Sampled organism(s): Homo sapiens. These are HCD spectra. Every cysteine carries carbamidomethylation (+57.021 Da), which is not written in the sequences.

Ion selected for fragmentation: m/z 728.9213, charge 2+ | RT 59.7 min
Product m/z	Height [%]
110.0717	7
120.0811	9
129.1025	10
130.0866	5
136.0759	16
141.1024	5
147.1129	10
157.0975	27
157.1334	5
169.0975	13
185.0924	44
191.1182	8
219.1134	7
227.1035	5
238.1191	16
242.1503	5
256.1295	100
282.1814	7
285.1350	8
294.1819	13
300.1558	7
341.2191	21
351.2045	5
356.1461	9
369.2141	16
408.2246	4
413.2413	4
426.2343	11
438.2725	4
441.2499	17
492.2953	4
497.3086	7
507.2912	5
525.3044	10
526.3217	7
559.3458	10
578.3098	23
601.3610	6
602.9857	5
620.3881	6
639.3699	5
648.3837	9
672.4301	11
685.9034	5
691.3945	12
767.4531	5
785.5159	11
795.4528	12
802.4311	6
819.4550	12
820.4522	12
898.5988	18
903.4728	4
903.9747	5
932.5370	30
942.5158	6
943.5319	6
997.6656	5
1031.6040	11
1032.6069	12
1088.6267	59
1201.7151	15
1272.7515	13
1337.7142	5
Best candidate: SPALGVLQLHFFK
Reliability: 0.99
Close rivals: none
From protein: tRNA wybutosine-synthesizing protein 4 (LCMT2, O60294); Organism: Homo sapiens; Neutral mass: 1455.828 Da; Residues whose order the peaks leave open: S1-P2
Annotated peaks: 256.13 b3; 1088.63 y9; 185.09 b2; 932.54 y7; 157.10 a2; 578.31 y4; 341.22 a4; 441.25 y3; 369.21 b4; 238.12 b3-H2O; 1201.72 y10; 1272.75 y11; 294.18 y2; 169.10 int PA; 691.39 y5; 820.45 y6+i; 819.46 y6; 1032.61 y8+i; 1031.60 y8; 426.23 b5; 129.10 y1-H2O; 147.11 y1; 525.30 b6; 120.08 imm F; 285.14 int HF; 282.18 int PAL; 497.31 a6; 110.07 imm H; 802.43 y6-NH3; 601.36 y10²⁺; 141.10 int PA-CO; 242.15 int LQ; 130.09 y1-NH3; 351.20 b4-H2O; 507.29 b6-H2O; 438.27 int PALGV; 492.30 int LQLH; 408.22 b5-H2O